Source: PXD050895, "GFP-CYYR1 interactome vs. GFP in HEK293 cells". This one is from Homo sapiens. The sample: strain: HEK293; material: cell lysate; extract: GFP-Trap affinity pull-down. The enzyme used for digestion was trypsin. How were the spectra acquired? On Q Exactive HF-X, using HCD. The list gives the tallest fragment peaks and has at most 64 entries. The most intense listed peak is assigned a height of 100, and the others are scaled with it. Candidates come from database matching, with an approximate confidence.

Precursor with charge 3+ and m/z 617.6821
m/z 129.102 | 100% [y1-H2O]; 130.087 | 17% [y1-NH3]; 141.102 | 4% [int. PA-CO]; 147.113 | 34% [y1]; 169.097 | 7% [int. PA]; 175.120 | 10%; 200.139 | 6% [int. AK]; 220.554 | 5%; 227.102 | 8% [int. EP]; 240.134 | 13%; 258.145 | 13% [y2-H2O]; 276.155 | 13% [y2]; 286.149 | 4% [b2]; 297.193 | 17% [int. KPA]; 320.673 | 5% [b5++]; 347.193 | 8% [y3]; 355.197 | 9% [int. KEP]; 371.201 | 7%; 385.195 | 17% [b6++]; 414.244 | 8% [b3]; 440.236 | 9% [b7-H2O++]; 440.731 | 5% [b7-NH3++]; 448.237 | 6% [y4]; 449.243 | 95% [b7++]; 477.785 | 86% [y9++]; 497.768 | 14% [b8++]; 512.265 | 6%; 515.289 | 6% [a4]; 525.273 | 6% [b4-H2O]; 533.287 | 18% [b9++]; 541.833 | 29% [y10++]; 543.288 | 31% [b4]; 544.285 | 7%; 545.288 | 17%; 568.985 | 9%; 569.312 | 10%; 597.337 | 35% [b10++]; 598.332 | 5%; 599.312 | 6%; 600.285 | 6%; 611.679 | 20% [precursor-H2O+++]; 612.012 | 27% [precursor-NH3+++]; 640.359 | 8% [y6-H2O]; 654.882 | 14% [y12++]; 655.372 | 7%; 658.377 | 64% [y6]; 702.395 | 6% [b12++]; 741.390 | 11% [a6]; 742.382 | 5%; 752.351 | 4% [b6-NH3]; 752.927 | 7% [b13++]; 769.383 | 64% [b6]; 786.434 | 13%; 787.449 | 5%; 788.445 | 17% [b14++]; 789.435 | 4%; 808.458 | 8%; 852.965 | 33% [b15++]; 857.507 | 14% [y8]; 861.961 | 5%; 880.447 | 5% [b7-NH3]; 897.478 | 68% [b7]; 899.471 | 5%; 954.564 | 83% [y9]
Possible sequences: {"REKEPEKPAKPLTAEK": "99%"}
Formula: C81H139N23O26
Theoretical neutral mass: 1850.0262 Da
Precursor error: -0.9 ppm
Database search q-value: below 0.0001
From protein: Stromal membrane-associated protein 1 (SMAP1, Q8IYB5)
Location: 177-192
Protein's organism: Homo sapiens
Precursor neutral mass: 1850.024 Da